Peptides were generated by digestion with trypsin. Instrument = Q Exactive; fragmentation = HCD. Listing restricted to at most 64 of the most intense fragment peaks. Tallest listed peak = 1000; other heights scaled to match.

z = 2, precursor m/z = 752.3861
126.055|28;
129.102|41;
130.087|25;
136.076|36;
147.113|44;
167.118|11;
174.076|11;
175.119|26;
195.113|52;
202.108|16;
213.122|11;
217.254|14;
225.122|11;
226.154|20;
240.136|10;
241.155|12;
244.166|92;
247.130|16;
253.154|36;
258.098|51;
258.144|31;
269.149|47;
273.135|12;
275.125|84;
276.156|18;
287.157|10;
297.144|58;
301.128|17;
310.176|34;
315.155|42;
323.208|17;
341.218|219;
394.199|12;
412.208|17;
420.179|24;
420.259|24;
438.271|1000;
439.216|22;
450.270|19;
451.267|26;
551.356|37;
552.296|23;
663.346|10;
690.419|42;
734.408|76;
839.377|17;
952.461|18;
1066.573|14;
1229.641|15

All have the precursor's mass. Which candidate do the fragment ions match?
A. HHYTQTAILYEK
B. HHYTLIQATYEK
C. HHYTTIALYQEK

A
Matched b and y ions by option: 9 for A, 6 for B and 5 for C.

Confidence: confident, 99%
Fragment annotation: 147.11 -> y1; 276.16 -> y2; 439.22 -> y3; 552.30 -> y4; 1066.57 -> y9; 1229.64 -> y10; 275.13 -> b2; 839.38 -> b7; 952.46 -> b8; 129.10 -> y1-H2O; 130.09 -> y1-NH3; 258.14 -> y2-H2O; 420.18 -> b3-H2O; 247.13 -> a2; 136.08 -> imm(Y)